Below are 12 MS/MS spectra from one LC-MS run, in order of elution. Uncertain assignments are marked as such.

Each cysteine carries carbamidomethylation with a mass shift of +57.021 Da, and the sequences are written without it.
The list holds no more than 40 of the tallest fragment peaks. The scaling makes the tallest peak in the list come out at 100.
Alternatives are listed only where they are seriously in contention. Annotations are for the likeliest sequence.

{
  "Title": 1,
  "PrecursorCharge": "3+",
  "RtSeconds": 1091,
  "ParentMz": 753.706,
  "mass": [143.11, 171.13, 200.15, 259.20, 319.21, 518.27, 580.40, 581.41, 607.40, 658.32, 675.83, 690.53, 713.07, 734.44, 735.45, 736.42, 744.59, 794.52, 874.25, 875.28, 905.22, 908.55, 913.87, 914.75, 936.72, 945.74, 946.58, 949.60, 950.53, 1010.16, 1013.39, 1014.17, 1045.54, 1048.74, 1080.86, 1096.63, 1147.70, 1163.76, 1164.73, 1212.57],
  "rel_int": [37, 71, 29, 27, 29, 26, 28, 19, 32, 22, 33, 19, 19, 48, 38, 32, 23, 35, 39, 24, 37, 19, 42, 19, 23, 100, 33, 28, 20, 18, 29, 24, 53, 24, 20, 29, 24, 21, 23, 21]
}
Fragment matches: 143.11 a2 | 171.13 b2 | 200.15 y2-H2O | 319.21 y3 | 518.27 y5 | 734.44 y7 | 936.72 y18-H2O(2+) | 945.74 y18(2+) | 949.60 b9 | 950.53 b9 M+1 | 1048.74 b10 | 1080.86 y21(2+) | 1096.63 y11 | 1163.76 b11
Likeliest peptide: VAAQPRPTQVN[Deamidated]GGTM[Oxidation]SEAQTAK - highly likely, 85%
Mods: deamidation on N11 and oxidation on M15
Elemental formula: C92H155N29O35S
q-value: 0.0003
Order not shown by the fragments: A3-Q4, P5-Q9, G12-M15, S16-E17, A18-Q19, T20-K22

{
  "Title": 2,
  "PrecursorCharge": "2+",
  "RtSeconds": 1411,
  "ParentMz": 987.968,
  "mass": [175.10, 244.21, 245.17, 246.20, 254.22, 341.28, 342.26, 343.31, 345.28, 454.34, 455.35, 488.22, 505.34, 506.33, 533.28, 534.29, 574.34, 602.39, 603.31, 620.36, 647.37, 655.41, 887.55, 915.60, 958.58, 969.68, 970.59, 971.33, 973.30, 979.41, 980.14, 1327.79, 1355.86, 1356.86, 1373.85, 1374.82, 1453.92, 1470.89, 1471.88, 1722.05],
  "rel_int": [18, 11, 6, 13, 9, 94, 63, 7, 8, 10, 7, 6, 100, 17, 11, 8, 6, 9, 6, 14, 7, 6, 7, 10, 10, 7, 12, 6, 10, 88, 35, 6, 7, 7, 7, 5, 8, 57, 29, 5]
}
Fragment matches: 175.10 y1 | 254.22 b2 | 488.22 y5-NH3 | 505.34 y5 | 506.33 y5 M+1 | 602.39 y6-H2O | 620.36 y6 | 655.41 b7 | 887.55 a9 | 915.60 b9 | 979.41 precursor-H2O(2+) | 1327.79 a13 | 1355.86 b13 | 1356.86 b13 M+1 | 1453.92 b14-NH3 | 1470.89 b14 | 1471.88 b14 M+1 | 1722.05 y17
Likeliest peptide: RPGLSGSPYPQSQN[Deamidated]GSGER - highly likely, 90%
Mods: deamidation on N14
Elemental formula: C81H127N27O31
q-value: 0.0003
Order not shown by the fragments: R1-P2, G3-S7, P8-Y9, P10-Q13, G15-E18

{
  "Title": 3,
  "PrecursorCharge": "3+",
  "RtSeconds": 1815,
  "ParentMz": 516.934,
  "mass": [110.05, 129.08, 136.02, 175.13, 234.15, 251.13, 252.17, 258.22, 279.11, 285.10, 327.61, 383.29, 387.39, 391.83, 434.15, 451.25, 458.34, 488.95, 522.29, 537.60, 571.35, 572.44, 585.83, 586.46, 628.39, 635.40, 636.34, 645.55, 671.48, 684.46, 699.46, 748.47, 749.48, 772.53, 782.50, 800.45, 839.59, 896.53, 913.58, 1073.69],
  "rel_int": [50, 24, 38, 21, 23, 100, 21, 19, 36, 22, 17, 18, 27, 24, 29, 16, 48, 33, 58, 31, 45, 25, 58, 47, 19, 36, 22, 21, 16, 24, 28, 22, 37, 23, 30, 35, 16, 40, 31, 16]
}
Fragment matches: 136.02 b2(2+) | 175.13 y1 | 391.83 b7-H2O(2+) | 434.15 y3-NH3 | 451.25 y3 | 522.29 y4 | 628.39 b5 | 635.40 y5 | 699.46 b6 | 748.47 y6 | 782.50 b7-H2O | 800.45 b7 | 913.58 b8
Likeliest peptide: LRDENATLLAEM[Oxidation]R isolated at M+1 - almost certain, 99%
Mods: oxidation on M12
Elemental formula: C63H110N20O23S
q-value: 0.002
Order not shown by the fragments: L1-R2, D3-N5, E11-M12

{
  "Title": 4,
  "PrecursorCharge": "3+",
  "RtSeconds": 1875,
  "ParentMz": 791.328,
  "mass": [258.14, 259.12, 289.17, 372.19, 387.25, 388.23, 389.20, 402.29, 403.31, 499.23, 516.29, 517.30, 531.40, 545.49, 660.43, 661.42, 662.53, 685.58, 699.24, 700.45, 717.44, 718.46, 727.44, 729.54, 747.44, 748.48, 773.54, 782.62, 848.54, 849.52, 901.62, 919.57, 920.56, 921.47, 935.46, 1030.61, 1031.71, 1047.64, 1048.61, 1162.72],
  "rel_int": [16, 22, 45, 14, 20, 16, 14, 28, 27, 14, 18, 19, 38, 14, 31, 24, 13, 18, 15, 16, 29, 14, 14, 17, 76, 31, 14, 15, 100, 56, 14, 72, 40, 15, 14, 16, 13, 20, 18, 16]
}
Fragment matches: 259.12 b2-H2O | 289.17 y3 | 387.25 b3-H2O | 402.29 y4 | 516.29 b4-H2O | 517.30 b4-NH3 | 531.40 y5 | 660.43 y6 | 717.44 b13-H2O(2+) or b6-H2O | 729.54 y7-H2O | 747.44 y7 | 748.48 y7 M+1 | 848.54 y8 | 849.52 y8 M+1 | 901.62 y9-H2O | 919.57 y9 | 935.46 b8 | 1030.61 y10-NH3 | 1047.64 y10 | 1162.72 y11
Likeliest peptide: EM[Oxidation]QENSAEGDTDQATSEELGGR isolated at M+2 - almost certain, 99%
Mods: oxidation on M2
Elemental formula: C90H144N28O45S
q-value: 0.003
Order not shown by the fragments: E1-E8, G9-T11, G20-R22

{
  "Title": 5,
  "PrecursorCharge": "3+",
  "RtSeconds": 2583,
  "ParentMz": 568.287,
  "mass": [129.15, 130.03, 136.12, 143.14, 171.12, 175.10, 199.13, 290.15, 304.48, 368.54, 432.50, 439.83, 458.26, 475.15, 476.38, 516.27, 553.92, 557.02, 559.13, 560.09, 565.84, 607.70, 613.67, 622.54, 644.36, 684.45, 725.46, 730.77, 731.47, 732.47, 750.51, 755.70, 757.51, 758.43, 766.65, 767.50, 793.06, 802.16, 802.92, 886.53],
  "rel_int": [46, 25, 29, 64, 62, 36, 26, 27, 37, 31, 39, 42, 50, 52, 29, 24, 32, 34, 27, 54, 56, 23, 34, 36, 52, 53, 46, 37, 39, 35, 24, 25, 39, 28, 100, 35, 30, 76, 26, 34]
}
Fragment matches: 143.14 a2 | 171.12 b2 | 175.10 y1 | 458.26 y3 or b5 | 644.36 y5 | 730.77 y12(2+) | 755.70 b14-H2O(2+) | 757.51 y6 | 766.65 y13(2+) | 802.16 y14(2+) | 886.53 y7
Likeliest peptide: VAASETEKELGEPWR isolated at M+1 - almost certain, 99%
Mods: none
Elemental formula: C74H116N20O26
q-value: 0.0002
Order not shown by the fragments: S4-K8, G11-W14

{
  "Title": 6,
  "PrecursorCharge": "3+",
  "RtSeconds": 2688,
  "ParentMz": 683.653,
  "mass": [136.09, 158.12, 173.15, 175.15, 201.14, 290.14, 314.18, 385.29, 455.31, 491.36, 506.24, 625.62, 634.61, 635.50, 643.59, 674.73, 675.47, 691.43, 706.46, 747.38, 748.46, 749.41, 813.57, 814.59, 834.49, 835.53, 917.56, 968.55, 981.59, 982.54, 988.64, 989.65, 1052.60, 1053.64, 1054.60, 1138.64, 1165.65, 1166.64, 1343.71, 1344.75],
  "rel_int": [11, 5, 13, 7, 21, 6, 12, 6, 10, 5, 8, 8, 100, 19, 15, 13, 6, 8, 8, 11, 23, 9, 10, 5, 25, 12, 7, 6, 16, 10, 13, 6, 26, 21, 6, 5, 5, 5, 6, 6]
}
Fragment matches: 136.09 immonium Y | 175.15 y1 | 290.14 y2 | 314.18 b3 | 385.29 b4 | 634.61 y6 | 635.50 y6 M+1 | 691.43 y7 | 706.46 b7 | 748.46 y8 | 749.41 y8 M+1 | 968.55 y10 | 1138.64 b11 | 1343.71 y13 | 1344.75 y13 M+1
Likeliest peptide: NAQAAHLPYN[Deamidated]GYGGGSLSDR - highly likely, 95%
Mods: deamidation on N10
Elemental formula: C87H129N27O31
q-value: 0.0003
Order not shown by the fragments: N1-Q3, A5-L7, P8-N10, G15-S18

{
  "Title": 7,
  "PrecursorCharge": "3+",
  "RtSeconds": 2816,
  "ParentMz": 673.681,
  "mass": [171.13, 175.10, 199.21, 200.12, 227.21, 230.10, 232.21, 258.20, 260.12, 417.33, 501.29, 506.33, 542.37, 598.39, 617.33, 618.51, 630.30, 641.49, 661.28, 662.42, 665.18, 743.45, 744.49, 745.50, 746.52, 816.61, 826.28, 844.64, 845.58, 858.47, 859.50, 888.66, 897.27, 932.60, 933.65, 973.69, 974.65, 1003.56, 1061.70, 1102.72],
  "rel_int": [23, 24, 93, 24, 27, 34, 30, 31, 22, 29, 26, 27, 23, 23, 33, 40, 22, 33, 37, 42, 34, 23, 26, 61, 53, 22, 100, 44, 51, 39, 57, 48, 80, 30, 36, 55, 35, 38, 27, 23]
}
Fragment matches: 175.10 y1 | 199.21 a2 | 227.21 b2 | 232.21 y2 | 598.39 y17(3+) | 661.28 y6 | 826.28 y15(2+) | 888.66 y8 | 897.27 y17(2+) | 1003.56 y9 | 1102.72 y10
Likeliest peptide: LIAAPHEGQVN[Deamidated]NLSQVDGR - about even, 60%

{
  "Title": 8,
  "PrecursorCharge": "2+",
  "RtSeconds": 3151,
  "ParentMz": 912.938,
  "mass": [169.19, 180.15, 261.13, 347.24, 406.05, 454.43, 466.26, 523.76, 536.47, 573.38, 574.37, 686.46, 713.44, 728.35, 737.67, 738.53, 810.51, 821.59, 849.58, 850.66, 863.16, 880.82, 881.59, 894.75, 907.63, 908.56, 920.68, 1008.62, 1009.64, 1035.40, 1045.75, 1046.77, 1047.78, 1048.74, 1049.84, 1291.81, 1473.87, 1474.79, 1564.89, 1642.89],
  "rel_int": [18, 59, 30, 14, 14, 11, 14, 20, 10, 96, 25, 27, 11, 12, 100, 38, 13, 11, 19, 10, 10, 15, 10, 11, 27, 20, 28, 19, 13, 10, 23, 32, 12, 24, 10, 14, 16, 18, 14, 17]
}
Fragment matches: 261.13 b2 | 347.24 y3 | 573.38 y5 | 574.37 y5 M+1 | 686.46 y6 | 849.58 y7 | 850.66 y7 M+1 | 920.68 y8 | 1048.74 y9 | 1049.84 y9 M+1 | 1291.81 y11 | 1564.89 y14
Likeliest peptide: LM[Oxidation]N[Deamidated]SADQQAYLPETVK - highly likely, 90%
Mods: oxidation on M2 and deamidation on N3
Elemental formula: C78H125N19O29S
Order not shown by the fragments: L1-M2, N3-A5, D6-Q7, P12-E13, T14-K16

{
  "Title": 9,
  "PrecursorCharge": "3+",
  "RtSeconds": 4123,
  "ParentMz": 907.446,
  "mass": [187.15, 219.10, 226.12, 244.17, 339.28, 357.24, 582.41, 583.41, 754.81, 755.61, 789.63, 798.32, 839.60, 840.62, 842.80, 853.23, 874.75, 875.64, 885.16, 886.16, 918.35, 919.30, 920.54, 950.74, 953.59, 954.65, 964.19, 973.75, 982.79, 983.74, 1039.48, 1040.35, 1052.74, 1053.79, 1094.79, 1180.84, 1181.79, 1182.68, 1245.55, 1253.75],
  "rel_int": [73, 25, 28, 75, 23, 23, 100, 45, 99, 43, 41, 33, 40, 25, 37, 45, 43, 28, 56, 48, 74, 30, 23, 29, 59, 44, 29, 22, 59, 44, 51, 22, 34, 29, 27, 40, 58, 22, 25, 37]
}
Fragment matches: 187.15 a2 | 244.17 a3 | 874.75 y16(2+) | 918.35 y17(2+) | 973.75 y18-H2O(2+) | 982.79 y18(2+) | 1039.48 y19(2+)
Likeliest peptide: TIGDQQIESPNSLSDALM[Oxidation]NRDSLAK isolated at M+1 - less likely, 30%

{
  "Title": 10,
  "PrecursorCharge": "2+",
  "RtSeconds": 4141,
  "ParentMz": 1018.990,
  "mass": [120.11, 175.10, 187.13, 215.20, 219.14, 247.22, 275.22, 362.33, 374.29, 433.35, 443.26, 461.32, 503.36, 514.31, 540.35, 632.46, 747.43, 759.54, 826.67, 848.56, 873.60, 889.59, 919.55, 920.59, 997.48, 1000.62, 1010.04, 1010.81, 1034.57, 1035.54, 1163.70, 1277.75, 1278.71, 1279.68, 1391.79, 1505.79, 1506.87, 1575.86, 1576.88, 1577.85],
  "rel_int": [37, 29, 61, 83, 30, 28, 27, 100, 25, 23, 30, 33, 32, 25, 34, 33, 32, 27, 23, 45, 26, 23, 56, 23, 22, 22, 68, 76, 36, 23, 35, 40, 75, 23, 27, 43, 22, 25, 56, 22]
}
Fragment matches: 120.11 immonium F | 187.13 a2 | 215.20 b2 | 275.22 y2 | 362.33 b3 | 374.29 y3 | 433.35 a4 | 443.26 b4-H2O | 461.32 b4 | 503.36 y4 | 514.31 b5-H2O | 632.46 y5 | 747.43 y6 | 759.54 b7 | 848.56 y7 | 919.55 y8 | 920.59 y8 M+1 | 1010.04 precursor-H2O(2+) | 1034.57 y9 | 1035.54 y9 M+1 | 1163.70 y10 | 1278.71 y11 | 1279.68 y11 M+1 | 1391.79 y12 | 1505.79 y13 | 1506.87 y13 M+1 | 1576.88 y14 | 1577.85 y14 M+1
Likeliest peptide: TIFVANLDEN[Deamidated]ATDEEVQK - almost certain, 98%
Mods: deamidation on N10
Elemental formula: C87H137N21O35
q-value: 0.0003
Order not shown by the fragments: T1-I2, Q17-K18

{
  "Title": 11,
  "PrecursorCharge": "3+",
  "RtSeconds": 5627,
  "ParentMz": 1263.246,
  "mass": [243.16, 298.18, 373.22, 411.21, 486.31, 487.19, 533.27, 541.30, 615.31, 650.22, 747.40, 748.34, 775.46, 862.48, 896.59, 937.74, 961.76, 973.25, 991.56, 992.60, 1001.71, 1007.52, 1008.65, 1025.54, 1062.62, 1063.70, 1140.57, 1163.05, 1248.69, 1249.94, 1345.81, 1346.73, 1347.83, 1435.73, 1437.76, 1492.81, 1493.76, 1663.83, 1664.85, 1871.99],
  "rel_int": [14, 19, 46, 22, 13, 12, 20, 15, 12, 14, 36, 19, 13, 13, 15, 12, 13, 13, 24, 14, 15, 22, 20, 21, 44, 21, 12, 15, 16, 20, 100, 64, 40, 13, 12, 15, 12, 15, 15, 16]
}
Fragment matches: 298.18 b3 | 373.22 y3 | 411.21 b4 | 533.27 y4 | 747.40 y6 | 748.34 y6 M+1 | 862.48 y7 | 896.59 b9 | 961.76 b17(2+) | 991.56 y8 | 992.60 y8 M+1 | 1007.52 b10-H2O | 1025.54 b10 | 1062.62 y9 or b19(2+) | 1248.69 y11 | 1345.81 y12 | 1346.73 y12 M+1 | 1435.73 b13 | 1492.81 y13 | 1493.76 y13 M+1 | 1663.83 y15 | 1664.85 y15 M+1
Likeliest peptide: APELPAAM[Oxidation]VECSYPFNQTTGNFPSVAEDTLCPTR isolated at M+1 - highly likely, 85%
Mods: oxidation on M8
Elemental formula: C163H248N42O56S3
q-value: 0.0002
Order not shown by the fragments: A1-E3, P5-V9, C11-Y13, P14-Q17, G20-N21, S24-A26, T29-L30, P32-R34

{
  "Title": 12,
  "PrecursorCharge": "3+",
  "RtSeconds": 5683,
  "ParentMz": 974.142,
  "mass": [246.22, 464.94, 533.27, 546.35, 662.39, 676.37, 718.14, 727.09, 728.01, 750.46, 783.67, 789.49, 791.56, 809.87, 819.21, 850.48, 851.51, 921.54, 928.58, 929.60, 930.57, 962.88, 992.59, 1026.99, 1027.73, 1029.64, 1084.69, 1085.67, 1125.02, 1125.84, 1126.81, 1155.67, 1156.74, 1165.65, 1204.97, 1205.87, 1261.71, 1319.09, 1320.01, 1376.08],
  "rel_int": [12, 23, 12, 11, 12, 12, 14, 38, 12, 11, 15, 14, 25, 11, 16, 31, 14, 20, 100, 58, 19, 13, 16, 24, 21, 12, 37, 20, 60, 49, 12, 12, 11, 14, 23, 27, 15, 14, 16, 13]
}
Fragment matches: 464.94 y7(2+) | 718.14 b14-H2O(2+) | 727.09 b14(2+) | 783.67 b15(2+) | 819.21 b16(2+) or y15-H2O(2+) | 928.58 y7 | 929.60 y7 M+1 | 1027.73 y8 | 1084.69 y9 | 1085.67 y9 M+1 | 1155.67 y10 | 1156.74 y10 M+1 | 1165.65 b11
Likeliest peptide: N[Deamidated]GDGLLSHQELTEGLAEAGVPQWDINR - more likely than not, 70%

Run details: Species: Toxoplasma gondii. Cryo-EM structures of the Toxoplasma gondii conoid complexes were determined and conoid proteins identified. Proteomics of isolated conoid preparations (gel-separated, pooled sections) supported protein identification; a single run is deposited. The protein sample was treated with trypsin for digestion. Note that the instrument was Orbitrap Eclipse. Fragment masses are of low resolution, good to about 0.5 m/z.